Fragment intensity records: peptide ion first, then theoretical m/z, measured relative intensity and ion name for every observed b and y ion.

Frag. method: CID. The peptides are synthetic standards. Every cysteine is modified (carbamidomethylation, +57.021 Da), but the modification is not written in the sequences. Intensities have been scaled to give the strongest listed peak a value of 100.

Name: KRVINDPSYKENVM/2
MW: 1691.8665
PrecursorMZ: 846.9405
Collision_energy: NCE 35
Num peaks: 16
497.356 2 b4
601.338 2 b10(2+)
611.399 3 b5
620.307 4 y5
665.859 6 b11(2+)
722.881 9 b12(2+)
726.426 100 b6
772.415 54 b13(2+)
782.893 12 y13(2+)
783.371 11 y6
910.510 2 b8
967.455 61 y8
1073.574 7 b9
1196.525 1 y10
1201.669 5 b10
1330.711 2 b11

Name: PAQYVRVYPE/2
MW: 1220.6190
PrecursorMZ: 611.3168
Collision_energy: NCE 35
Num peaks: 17
245.113 47 y2
297.156 7 b3
358.198 2 b6(2+)
408.177 15 y3
460.219 5 b4
489.264 13 b8(2+)
527.272 2 y8(2+)
537.790 21 b9(2+)
559.287 4 b5
663.346 11 y5
715.389 5 b6
762.414 12 y6
814.457 20 b7
925.478 19 y7
977.520 100 b8
1053.536 13 y8
1124.573 4 y9

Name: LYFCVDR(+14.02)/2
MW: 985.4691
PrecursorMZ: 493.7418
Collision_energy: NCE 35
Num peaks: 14
189.135 5 y1
277.155 34 b2
282.134 1 y4(2+)
304.162 6 y2
355.668 22 y5(2+)
403.230 8 y3
424.223 9 b3
437.200 12 y6(2+)
563.261 16 y4
584.254 3 b4
683.322 4 b5
710.329 100 y5
798.349 3 b6
873.392 3 y6

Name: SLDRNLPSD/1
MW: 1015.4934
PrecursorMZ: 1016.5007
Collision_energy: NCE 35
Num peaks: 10
318.130 3 y3
431.214 2 y4
472.251 14 b4
586.294 23 b5
699.378 29 b6
701.358 100 y6
796.431 2 b7
816.385 6 y7
883.463 23 b8
929.469 1 y8